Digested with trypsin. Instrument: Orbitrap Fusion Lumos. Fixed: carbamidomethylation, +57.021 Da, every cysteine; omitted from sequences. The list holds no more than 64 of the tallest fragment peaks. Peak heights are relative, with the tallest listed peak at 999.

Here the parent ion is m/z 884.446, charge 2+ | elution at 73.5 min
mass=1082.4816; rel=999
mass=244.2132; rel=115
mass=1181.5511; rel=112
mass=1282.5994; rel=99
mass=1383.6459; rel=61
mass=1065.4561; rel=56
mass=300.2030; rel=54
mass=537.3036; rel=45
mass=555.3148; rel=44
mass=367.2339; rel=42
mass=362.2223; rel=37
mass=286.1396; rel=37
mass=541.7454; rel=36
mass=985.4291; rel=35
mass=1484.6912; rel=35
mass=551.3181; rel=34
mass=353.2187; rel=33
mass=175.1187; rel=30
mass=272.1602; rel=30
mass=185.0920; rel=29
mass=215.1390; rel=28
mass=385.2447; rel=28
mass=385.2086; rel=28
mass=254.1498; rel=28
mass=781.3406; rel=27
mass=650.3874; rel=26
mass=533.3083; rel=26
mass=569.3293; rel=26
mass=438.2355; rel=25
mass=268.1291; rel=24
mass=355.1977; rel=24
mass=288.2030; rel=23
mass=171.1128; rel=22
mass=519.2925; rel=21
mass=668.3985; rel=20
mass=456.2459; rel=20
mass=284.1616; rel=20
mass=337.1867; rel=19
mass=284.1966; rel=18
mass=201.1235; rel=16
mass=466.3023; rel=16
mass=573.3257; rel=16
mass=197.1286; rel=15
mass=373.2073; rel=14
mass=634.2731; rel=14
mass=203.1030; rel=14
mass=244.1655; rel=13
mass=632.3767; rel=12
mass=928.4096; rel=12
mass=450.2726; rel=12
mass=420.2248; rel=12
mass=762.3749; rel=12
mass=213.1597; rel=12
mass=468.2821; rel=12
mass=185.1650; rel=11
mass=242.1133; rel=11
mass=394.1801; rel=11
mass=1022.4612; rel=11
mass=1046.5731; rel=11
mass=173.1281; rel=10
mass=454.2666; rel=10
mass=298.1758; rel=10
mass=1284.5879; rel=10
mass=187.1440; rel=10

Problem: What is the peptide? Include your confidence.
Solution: LGITTTVPGFFNCQGR (prob. 0.99)

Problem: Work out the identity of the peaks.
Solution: y1 (175.1187), y5 (634.2731), y6 (781.3406), y7 (928.4096), y8 (985.4291), y9 (1082.4816), y9^2 (541.7454), y10 (1181.5511), y11 (1282.5994), y12 (1383.6459), y13 (1484.6912), b2 (171.1128), b3 (284.1966), b4 (385.2447), y9-NH3 (1065.4561), b4-H2O (367.2339), b5-H2O (468.2821), b6-H2O (569.3293), b7-H2O (668.3985), int(TV-CO) (173.1281), int(TT-H2O) (185.0920), int(IT-CO) (187.1440), int(VP) (197.1286), int(TV) (201.1235), int(TT) (203.1030), int(IT) (215.1390), int(VPG) (254.1498), int(GIT) (272.1602), int(TVP) (298.1758), int(TVPG) (355.1977), int(GITT) (373.2073)

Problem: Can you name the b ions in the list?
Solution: b2, b3 and b4.